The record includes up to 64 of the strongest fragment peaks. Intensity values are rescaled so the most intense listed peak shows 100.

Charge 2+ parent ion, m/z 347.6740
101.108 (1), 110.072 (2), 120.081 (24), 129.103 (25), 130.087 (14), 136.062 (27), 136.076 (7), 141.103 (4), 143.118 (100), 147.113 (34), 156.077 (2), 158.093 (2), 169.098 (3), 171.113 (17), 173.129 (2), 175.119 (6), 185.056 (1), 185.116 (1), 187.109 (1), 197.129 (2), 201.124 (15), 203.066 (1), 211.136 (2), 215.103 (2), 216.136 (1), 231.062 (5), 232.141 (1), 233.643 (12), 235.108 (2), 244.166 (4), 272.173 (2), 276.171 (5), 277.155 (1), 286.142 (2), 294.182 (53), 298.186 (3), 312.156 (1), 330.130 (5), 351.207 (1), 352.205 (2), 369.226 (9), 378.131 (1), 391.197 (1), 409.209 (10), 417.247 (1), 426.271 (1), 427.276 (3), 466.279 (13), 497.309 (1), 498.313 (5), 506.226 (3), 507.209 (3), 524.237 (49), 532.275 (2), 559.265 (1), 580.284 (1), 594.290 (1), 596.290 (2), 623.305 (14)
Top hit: VADYGAV - 65%
Peak labels:
immonium Y 136.076
a2 143.118
b2 171.113
b3 286.142
y4-H2O 391.197
y4 409.209
b5 506.226
y5 524.237

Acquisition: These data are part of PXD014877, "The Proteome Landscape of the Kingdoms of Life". For digestion, trypsin was used. Fragmentation was carried out by HCD, with Q Exactive as the instrument.